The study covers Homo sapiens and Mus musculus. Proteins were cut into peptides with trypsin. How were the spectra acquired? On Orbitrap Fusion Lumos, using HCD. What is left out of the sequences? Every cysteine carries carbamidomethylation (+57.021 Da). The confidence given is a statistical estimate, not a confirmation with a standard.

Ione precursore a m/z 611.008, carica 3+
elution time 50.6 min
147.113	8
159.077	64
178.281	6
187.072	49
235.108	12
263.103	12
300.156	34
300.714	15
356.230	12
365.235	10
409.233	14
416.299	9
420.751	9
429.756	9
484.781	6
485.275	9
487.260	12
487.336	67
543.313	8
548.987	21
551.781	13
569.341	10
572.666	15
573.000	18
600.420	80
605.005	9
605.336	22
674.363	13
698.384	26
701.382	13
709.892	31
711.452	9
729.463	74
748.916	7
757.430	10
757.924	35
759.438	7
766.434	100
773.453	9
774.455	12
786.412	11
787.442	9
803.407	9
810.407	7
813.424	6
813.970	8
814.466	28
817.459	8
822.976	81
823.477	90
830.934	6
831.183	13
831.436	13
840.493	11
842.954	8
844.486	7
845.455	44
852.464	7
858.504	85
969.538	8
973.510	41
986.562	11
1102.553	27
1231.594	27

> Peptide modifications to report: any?
None to report.

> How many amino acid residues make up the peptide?
15 residues.

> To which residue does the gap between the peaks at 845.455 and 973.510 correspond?
Gap: 128.055 | Match: glutamine (Q) | Residue mass: 128.059

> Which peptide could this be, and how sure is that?
#1 DALLREFQEEIARLK, probability 99%

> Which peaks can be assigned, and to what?
766.434 y12^2 | 823.477 y13^2+i | 858.504 y7 | 822.976 y13^2 | 600.420 y5 | 729.463 y6 | 487.336 y4 | 159.077 a2 | 187.072 b2 | 845.455 b7 | 973.510 b8 | 757.924 y12-NH3^2 | 300.156 b3 | 709.892 y11^2 | 814.466 y13-NH3^2 | 1231.594 b10 | 1102.553 b9 | 698.384 b6 | 605.336 precursor-NH3^3 | 548.987 y13^3 | 573.000 y14^3+i | 572.666 y14^3 | 300.714 y5^2 | 701.382 y11-NH3^2 | 551.781 b9^2 | 356.230 y6-H2O^2 | 487.260 b8^2 | 786.412 b13^2 | 986.562 y8 | 840.493 y7-H2O | 757.430 y12-H2O^2 | 569.341 b5 | 365.235 y6^2 | 711.452 y6-H2O | 485.275 y8-NH3^2 | 605.005 precursor-H2O^3 | 420.751 y7-H2O^2 | 429.756 y7^2 | 416.299 y3 | 147.113 y1 | 813.970 y13-H2O^2 | 842.954 b14^2 | 969.538 y8-NH3 | 817.459 a7 | 484.781 y8-H2O^2